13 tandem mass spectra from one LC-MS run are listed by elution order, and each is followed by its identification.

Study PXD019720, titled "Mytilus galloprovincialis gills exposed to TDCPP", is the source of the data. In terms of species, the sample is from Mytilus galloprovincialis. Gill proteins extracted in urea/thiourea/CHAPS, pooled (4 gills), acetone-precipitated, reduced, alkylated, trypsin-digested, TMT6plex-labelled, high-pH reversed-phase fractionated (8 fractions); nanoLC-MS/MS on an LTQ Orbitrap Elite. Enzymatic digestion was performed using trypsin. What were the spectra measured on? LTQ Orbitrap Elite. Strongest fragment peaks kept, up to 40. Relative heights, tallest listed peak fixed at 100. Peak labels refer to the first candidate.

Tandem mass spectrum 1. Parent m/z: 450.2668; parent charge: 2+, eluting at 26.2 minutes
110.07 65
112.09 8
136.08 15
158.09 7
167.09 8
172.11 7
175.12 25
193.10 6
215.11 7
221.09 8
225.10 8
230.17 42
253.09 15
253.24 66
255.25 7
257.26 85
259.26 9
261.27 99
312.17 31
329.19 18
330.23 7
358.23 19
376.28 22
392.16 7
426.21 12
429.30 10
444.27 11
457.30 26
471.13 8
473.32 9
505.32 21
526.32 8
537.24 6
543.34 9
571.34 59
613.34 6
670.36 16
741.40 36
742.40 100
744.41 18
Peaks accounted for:
- 175.12: y1
- 329.19: y3
- 613.34: y6
- 358.23: b2
- 457.30: b3
- 571.34: b4
- 158.09: y1-NH3
- 215.11: y2-NH3
- 312.17: y3-NH3
- 426.21: y4-NH3
- 330.23: a2
- 429.30: a3
- 543.34: a4
- 112.09: imm(R-NH3)
- 230.17: cleaved tag
Sequence: (+229.16)-GAVNPGR - very likely, 95%
Precursor mass error: +0.3 ppm
Residues the ladder does not order: P5-G6

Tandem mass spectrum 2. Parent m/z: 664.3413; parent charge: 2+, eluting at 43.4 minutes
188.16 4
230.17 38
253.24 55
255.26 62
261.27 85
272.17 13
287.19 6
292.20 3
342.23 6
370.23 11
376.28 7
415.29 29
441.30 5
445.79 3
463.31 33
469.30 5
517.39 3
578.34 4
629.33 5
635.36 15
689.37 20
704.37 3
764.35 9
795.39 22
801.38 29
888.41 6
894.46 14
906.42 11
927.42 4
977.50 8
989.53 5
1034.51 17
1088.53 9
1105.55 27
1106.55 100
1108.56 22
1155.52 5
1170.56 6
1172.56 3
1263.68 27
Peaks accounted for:
- 376.28: y1
- 463.31: y2
- 578.34: y3
- 635.36: y4
- 795.39: y5
- 894.46: y6
- 287.19: b1
- 977.50: y7-CH4SO
- 370.23: b2-CH4SO
- 469.30: b3-CH4SO
- 629.33: b4-CH4SO
- 801.38: b6-CH4SO
- 888.41: b7-CH4SO
- 230.17: cleaved tag
Sequence: (+229.16)-GM(+15.99)VC(+57.02)GDSK(+229.16) - very likely, 90%
Precursor mass error: +0.2 ppm
Residues the ladder does not order: none

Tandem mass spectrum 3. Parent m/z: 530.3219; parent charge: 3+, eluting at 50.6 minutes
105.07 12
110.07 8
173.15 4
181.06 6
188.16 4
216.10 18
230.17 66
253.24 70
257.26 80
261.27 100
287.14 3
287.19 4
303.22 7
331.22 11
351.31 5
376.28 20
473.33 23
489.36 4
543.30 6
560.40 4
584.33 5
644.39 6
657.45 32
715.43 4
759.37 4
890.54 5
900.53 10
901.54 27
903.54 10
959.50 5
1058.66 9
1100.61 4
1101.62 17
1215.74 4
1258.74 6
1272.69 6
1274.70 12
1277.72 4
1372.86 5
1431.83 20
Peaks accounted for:
- 376.28: y1
- 473.33: y2
- 1258.74: y7
- 331.22: b1
- 543.30: b3
- 759.37: b5
- 303.22: a1
- 230.17: cleaved tag
Sequence: (+229.16)-TPDSEK(+229.16)PK(+229.16) - very likely, 90%
Precursor mass error: -0.1 ppm
Residues the ladder does not order: P2-D3, S4-E5

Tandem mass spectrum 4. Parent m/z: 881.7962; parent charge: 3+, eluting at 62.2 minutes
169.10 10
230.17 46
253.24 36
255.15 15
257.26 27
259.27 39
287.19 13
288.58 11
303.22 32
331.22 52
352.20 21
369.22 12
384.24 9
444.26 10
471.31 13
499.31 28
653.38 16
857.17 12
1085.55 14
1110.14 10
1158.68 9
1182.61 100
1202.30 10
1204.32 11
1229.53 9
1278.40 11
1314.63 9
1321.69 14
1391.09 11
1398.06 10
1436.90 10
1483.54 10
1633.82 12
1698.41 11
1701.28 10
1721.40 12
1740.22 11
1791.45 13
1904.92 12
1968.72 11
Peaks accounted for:
- 369.22: y3
- 1085.55: y11
- 1182.61: y12
- 331.22: b1
- 499.31: b3
- 653.38: b5
- 255.15: y2-NH3
- 352.20: y3-NH3
- 1321.69: y13-NH3
- 1633.82: y16-NH3
- 303.22: a1
- 471.31: a3
- 169.10: int(PA)
- 230.17: cleaved tag
Sequence: (+229.16)-TPAPGPGGESPQRPPAGTSTTTPPR - very likely, 90%
Precursor mass error: +2.0 ppm
Residues the ladder does not order: P2-A3, P4-G5, P6-R13, P15-T22, P23-R25

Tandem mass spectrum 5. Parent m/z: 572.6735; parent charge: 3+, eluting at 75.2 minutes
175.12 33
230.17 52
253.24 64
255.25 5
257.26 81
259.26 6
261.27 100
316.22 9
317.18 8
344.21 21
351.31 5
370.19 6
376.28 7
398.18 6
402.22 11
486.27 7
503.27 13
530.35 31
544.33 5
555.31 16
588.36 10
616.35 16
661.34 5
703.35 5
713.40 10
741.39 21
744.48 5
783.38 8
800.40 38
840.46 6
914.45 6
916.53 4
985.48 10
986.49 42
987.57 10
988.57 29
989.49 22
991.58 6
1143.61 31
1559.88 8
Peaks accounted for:
- 175.12: y1
- 486.27: y4
- 661.34: b4
- 230.17: cleaved tag
Sequence: (+229.16)-SQTDK(+229.16)VIPVDR - very likely, 90%
Precursor mass error: +0.2 ppm
Residues the ladder does not order: S1-D4, K5-I7, P8-D10

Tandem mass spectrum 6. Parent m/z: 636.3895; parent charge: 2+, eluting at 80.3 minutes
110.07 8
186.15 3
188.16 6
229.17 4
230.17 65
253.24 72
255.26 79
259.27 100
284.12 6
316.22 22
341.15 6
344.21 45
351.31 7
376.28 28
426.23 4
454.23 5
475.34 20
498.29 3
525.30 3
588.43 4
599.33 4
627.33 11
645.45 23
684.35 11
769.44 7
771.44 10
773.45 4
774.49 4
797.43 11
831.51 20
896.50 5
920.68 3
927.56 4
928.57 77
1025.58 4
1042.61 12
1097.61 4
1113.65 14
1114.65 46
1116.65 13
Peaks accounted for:
- 376.28: y1
- 475.34: y2
- 588.43: y3
- 645.45: y4
- 774.49: y5
- 831.51: y6
- 928.57: y7
- 344.21: b1
- 498.29: b3
- 627.33: b4
- 684.35: b5
- 797.43: b6
- 896.50: b7
- 316.22: a1
- 599.33: a4
- 769.44: a6
- 284.12: int(PGE)
- 341.15: int(PGEG)
- 454.23: int(PGEGI)
- 230.17: cleaved tag
Sequence: (+229.16)-NPGEGIVK(+229.16) - near certain, 99%
Precursor mass error: -0.5 ppm
Residues the ladder does not order: none

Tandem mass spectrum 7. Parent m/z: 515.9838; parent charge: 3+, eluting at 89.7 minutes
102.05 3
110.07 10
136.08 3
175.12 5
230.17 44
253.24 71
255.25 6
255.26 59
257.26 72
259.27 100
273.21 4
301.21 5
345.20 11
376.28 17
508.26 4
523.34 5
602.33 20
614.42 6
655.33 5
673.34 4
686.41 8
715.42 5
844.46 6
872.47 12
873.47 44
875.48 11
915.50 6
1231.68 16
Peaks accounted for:
- 376.28: y1
- 301.21: b1
- 602.33: b4
- 715.42: b5
- 844.46: b6
- 915.50: b7
- 614.42: y3-NH3
- 273.21: a1
- 102.05: imm(E)
- 230.17: cleaved tag
Sequence: (+229.16)-AVSDLEAVRK(+229.16) - very likely, 90%
Precursor mass error: +0.2 ppm
Residues the ladder does not order: V2-D4, V8-R9

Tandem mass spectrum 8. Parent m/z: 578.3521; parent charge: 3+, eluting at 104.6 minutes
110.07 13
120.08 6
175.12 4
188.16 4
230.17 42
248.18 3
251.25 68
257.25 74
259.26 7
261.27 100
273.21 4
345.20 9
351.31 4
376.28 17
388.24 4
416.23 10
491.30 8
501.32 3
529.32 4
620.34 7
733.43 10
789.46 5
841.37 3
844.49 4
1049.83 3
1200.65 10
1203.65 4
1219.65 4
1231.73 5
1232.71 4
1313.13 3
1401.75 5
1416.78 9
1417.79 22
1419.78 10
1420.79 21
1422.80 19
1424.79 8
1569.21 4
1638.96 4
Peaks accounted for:
- 376.28: y1
- 491.30: y2
- 620.34: y3
- 733.43: y4
- 345.20: b1
- 416.23: b2
- 529.32: b3
- 388.24: a2
- 501.32: a3
- 230.17: cleaved tag
Sequence: (+229.16)-DALNK(+229.16)LEDK(+229.16) - very likely, 90%
Precursor mass error: +0.3 ppm
Residues the ladder does not order: N4-K5

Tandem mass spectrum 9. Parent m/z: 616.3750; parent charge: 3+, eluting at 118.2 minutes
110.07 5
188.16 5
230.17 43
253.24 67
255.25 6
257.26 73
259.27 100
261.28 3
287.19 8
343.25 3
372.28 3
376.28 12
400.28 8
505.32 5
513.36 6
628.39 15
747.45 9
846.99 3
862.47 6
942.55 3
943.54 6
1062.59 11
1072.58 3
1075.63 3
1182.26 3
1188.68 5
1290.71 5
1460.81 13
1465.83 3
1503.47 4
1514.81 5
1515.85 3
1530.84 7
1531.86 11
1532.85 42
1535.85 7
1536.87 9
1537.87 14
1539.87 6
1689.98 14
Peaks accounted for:
- 376.28: y1
- 505.32: y2
- 747.45: y4
- 862.47: y5
- 287.19: b1
- 400.28: b2
- 513.36: b3
- 628.39: b4
- 372.28: a2
- 230.17: cleaved tag
Sequence: (+229.16)-GLLDK(+229.16)DELEK(+229.16) - very likely, 90%
Precursor mass error: +0.6 ppm
Residues the ladder does not order: E7-L8

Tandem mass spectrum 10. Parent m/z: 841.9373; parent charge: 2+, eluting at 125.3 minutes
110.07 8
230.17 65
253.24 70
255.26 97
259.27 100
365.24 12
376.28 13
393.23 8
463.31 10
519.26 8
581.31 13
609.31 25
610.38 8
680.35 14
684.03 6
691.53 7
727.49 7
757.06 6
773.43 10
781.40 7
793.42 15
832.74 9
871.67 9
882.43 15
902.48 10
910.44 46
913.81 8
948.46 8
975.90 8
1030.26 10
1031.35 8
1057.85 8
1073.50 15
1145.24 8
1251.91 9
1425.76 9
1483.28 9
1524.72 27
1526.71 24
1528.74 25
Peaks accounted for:
- 376.28: y1
- 463.31: y2
- 610.38: y3
- 773.43: y4
- 902.48: y5
- 393.23: b1
- 609.31: b3
- 680.35: b4
- 781.40: b5
- 910.44: b6
- 1073.50: b7
- 365.24: a1
- 581.31: a3
- 230.17: cleaved tag
Sequence: (+229.16)-YSEATEYFSK(+229.16) - near certain, 99%
Precursor mass error: -0.3 ppm
Residues the ladder does not order: S2-E3

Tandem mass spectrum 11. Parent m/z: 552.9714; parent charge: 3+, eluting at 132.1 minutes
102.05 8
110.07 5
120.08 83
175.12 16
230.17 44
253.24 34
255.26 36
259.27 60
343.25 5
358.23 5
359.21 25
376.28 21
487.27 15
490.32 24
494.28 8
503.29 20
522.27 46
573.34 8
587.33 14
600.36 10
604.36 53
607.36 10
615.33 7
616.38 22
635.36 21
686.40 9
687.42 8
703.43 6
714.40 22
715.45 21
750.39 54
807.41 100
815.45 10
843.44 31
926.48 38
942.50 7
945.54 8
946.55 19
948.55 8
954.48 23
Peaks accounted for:
- 376.28: y1
- 490.32: y2
- 604.36: y3
- 703.43: y4
- 359.21: b1
- 522.27: b2
- 635.36: b3
- 750.39: b4
- 807.41: b5
- 954.48: b6
- 587.33: y3-NH3
- 686.40: y4-NH3
- 494.28: a2
- 607.36: a3
- 926.48: a6
- 102.05: imm(E)
- 120.08: imm(F)
- 230.17: cleaved tag
Sequence: (+229.16)-EYIDGFVNNK(+229.16) - near certain, 99%
Precursor mass error: -0.1 ppm
Residues the ladder does not order: none

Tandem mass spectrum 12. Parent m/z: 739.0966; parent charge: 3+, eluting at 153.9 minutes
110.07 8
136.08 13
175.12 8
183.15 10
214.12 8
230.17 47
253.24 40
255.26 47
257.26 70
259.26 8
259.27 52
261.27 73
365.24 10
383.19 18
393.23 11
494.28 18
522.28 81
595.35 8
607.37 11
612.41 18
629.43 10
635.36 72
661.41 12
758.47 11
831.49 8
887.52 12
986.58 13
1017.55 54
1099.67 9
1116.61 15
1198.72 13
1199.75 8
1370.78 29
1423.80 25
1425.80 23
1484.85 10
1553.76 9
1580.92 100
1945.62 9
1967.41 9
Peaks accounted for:
- 175.12: y1
- 629.43: y3
- 758.47: y4
- 887.52: y5
- 986.58: y6
- 1099.67: y7
- 1370.78: y10
- 1580.92: y12
- 393.23: b1
- 522.28: b2
- 635.36: b3
- 1017.55: b7
- 1116.61: b8
- 612.41: y3-NH3
- 365.24: a1
- 494.28: a2
- 607.37: a3
- 383.19: int(PIGD)
- 595.35: int(PIGDVL)
- 136.08: imm(Y)
- 230.17: cleaved tag
Sequence: (+229.16)-YEIPIGDVLVEEPK(+229.16)R - near certain, 99%
Precursor mass error: +0.6 ppm
Residues the ladder does not order: P4-I5, G6-D7, P13-K14

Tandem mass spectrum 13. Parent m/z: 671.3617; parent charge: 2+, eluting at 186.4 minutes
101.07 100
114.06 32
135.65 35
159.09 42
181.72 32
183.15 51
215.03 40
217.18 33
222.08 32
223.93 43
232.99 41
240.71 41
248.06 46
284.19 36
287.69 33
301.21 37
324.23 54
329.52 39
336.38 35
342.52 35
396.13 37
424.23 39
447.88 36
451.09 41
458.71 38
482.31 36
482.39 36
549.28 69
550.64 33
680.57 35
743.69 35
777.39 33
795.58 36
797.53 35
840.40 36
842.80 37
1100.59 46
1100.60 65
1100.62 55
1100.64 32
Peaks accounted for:
- 549.28: y4
- 777.39: y6
- 1100.60: y9
- 114.06: b1
- 101.07: imm(Q)
- 159.09: imm(W)
Sequence: (+42.01)-AQPLLLDSTWR - very likely, 90%
Precursor mass error: -0.0 ppm
Residues the ladder does not order: P3-L5, L6-D7, S8-R11